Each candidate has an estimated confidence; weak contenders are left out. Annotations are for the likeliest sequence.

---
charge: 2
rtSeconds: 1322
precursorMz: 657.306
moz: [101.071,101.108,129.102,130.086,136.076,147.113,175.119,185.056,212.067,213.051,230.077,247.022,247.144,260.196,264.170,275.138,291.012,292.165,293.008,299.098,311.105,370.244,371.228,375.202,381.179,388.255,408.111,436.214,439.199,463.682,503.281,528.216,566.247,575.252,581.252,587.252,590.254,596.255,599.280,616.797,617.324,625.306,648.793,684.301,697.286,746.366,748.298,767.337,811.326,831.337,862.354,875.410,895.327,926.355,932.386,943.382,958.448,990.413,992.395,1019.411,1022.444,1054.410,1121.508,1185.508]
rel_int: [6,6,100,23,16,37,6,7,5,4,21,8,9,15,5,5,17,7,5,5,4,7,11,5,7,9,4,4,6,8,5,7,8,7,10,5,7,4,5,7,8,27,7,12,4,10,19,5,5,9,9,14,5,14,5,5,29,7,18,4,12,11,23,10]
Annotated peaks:
101.071,Q immonium
101.108,a1
129.102,y1-H2O
130.086,y1-NH3
136.076,Y immonium
147.113,y1
260.196,y2
264.170,a2
275.138,b2-NH3
292.165,b2
370.244,y3-H2O
371.228,y3-NH3
375.202,b3-CH4SO
388.255,y3
439.199,b3
463.682,b7 2+
503.281,y4
575.252,b9-H2O 2+
617.324,y5
625.306,prec-CH4SO 2+
648.793,prec-NH3 2+
697.286,b5
746.366,y6
811.326,b6
862.354,b7-CH4SO
875.410,y7
926.355,b7
958.448,y8-CH4SO
990.413,b8-CH4SO
1022.444,y8
1054.410,b8
1121.508,y9-CH4SO
1185.508,y9
Call: KYM[Oxidation]EENDQLK [firm, 99%]
Calculated mass: 1312.5969 Da
Intensity explained: 66%
Bonds covered: 9 of 9
From protein: B-cell receptor-associated protein 31 (BCAP31, P51572)
Residues: 149-158
Organism: Homo sapiens
Order not shown by the fragments: none

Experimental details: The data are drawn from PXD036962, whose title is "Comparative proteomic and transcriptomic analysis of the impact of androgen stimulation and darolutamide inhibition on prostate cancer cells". Taxonomy: Homo sapiens. Experimental condition: strain: VCaP; material: prostate cancer cell line. Digestion was done with trypsin. Instrument used: Q Exactive Plus. Fragmentation used: HCD.